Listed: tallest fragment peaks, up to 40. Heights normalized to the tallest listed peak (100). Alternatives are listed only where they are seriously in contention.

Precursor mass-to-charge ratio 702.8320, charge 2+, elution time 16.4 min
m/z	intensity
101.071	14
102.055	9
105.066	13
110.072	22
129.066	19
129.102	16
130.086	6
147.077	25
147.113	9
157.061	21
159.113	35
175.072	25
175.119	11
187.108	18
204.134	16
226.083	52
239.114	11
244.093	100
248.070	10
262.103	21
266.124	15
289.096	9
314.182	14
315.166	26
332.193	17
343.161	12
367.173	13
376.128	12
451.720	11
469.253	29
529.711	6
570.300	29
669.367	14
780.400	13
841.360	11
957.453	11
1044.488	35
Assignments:
ion	m/z
y1	147.113
y2	204.134
y3	332.193
y4	469.253
y5	570.300
y6	669.367
y8	957.453
y9	1044.488
b2	175.072
b3	262.103
y1-18	129.102
y1-17	130.086
y2-17	187.108
y3-18	314.182
y3-17	315.166
y7-17	780.400
b2-18	157.061
b3-18	244.093
b4-18	343.161
a2	147.077
int TH	239.114
int SC(+57.02)	248.070
int HQ	266.124
int C(+57.02)Q	289.096
int THQ	367.173
int SC(+57.02)Q	376.128
Imm-Q	101.071
Imm-H	110.072
Best match: SSSVSC(+57.02)QVTHQGK
Posterior probability: 99%
Modified residues: carbamidomethylation on C6
Matched intensity: 77%
Cleavages seen: 10 of 12
Protein match: Immmunoglobulin lambda light chain variable region (IGL, A0A0A1E6M0)
Location: 213-225
Species: Equus caballus
Neutral mass: 1403.649 Da
Order not fixed by the main ion series: C6-Q7

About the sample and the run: Material from Equus caballus was analysed. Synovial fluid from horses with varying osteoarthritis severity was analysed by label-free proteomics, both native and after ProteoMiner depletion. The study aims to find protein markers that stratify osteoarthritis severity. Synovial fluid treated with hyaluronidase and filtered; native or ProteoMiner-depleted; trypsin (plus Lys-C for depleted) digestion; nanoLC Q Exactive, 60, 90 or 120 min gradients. Experimental condition: material: synovial fluid; extract: native (no depletion). The digestion used trypsin. The mass spectrometer was Q Exactive.